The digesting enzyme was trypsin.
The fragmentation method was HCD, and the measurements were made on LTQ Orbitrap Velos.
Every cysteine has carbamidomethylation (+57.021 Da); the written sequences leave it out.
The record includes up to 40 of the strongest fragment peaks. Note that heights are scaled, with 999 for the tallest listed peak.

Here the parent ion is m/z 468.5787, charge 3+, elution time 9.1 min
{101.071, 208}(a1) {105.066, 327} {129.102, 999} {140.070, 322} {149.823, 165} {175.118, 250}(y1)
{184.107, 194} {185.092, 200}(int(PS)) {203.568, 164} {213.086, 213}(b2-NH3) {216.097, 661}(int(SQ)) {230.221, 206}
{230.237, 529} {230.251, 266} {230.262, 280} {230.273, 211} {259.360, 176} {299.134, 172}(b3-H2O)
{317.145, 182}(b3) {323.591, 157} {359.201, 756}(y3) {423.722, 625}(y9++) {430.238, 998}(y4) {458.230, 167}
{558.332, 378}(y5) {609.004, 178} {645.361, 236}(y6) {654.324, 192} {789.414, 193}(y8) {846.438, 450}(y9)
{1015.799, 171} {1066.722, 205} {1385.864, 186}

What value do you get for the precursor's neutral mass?
1402.714 Da, the result of (m/z minus 1.00728) times 3.

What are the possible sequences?
QTSQIGGSSKAPSR (99%)

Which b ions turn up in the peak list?
b3.